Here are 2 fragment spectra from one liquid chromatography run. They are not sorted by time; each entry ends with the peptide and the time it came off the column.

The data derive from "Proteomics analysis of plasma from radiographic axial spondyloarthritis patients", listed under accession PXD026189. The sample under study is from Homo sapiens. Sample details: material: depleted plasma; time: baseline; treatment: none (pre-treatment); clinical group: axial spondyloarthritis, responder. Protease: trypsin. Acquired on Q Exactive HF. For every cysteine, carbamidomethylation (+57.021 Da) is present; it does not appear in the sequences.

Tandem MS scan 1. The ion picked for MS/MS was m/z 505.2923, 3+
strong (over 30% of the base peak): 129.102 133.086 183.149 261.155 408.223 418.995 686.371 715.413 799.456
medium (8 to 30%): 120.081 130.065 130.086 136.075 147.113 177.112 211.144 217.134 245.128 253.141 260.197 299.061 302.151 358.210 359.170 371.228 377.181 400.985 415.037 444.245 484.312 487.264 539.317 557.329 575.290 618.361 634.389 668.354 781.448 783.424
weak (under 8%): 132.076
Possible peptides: {"N(+0.98)SLKIEIPLPFGGK": 0.98}
Interpreted peaks:
| m/z | ion |
|---|---|
| 120.081 | Imm-F |
| 129.102 | y1-H2O |
| 130.086 | y1-NH3 |
| 147.113 | y1 |
| 183.149 | internal IP-CO |
| 211.144 | internal IP |
| 217.134 | internal PF-CO |
| 245.128 | internal PF |
| 253.141 | y5(2+) |
| 261.155 | y3 |
| 302.151 | internal PFG |
| 358.210 | y7(2+) |
| 359.170 | internal PFGG |
| 371.228 | internal KIE |
| 408.223 | y4 |
| 444.245 | b4 |
| 484.312 | internal LKIE |
| 539.317 | b5-H2O |
| 557.329 | b5 |
| 618.361 | y6 |
| 668.354 | b6-H2O |
| 686.371 | b6 |
| 715.413 | y7 |
| 781.448 | b7-H2O |
| 799.456 | b7 |
Elution time: 82.5 minutes

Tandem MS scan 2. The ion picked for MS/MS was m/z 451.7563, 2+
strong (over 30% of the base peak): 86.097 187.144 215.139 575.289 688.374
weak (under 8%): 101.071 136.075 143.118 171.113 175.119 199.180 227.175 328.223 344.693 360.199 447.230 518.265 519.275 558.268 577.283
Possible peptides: {"TLIGASGQR": 0.99}
Interpreted peaks:
| m/z | ion |
|---|---|
| 86.097 | Imm-L/I |
| 101.071 | Imm-Q |
| 143.118 | internal IG-CO |
| 171.113 | internal IG |
| 175.119 | y1 |
| 187.144 | a2 |
| 199.180 | internal LI-CO |
| 215.139 | b2 |
| 227.175 | internal LI |
| 328.223 | b3 |
| 344.693 | y7(2+) |
| 360.199 | y3 |
| 447.230 | y4 |
| 518.265 | y5 |
| 558.268 | y6-NH3 |
| 575.289 | y6 |
| 688.374 | y7 |
Elution time: 20.8 minutes